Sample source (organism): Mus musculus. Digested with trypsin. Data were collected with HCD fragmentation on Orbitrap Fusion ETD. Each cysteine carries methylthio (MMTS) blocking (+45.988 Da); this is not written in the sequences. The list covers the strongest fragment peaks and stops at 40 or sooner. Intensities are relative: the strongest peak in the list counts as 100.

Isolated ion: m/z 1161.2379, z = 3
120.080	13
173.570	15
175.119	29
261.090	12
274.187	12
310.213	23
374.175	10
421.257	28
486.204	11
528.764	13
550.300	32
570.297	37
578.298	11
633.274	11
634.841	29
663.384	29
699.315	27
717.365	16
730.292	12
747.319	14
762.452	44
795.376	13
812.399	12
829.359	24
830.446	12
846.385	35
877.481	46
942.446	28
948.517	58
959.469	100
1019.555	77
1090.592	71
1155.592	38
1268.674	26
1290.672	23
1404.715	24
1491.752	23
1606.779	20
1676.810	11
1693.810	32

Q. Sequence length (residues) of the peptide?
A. Peptide length = 32 residues.

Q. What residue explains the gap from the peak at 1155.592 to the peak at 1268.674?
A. Measured gap 113.082 versus residue mass 113.084: a match to leucine or isoleucine (L/I).

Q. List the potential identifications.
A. FPDMAANVIPVLMEFLSDSNEAAAADVLEFVR (99%)

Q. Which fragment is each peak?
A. 175.119 y1, 274.187 y2, 421.257 y3, 550.300 y4, 663.384 y5, 762.452 y6, 877.481 y7, 948.517 y8, 1019.555 y9, 1090.592 y10, 1290.672 y12, 1404.715 y13, 1491.752 y14, 1606.779 y15, 1693.810 y16, 633.274 b6, 747.319 b7, 846.385 b8, 959.469 b9, 1155.592 b11, 1268.674 b12, 795.376 y15-NH3(2+), 730.292 b7-NH3, 829.359 b8-NH3, 942.446 b9-NH3, 261.090 ME internal, 310.213 VIP internal, 374.175 LME internal, 486.204 PDMAA internal, 570.297 PVLME internal, 717.365 PVLMEF internal, 120.080 F immonium

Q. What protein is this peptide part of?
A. Coatomer subunit beta (Copb1, Q9JIF7), residues 394 to 425.

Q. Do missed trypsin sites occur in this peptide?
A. There are none.

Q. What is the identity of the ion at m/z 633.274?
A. m/z 633.274, ion b6, the first 6 residues (FPDMAA), charge 1+.

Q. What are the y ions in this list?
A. y1, y2, y3, y4, y5, y6, y7, y8, y9, y10, y12, y13, y14, y15 and y16.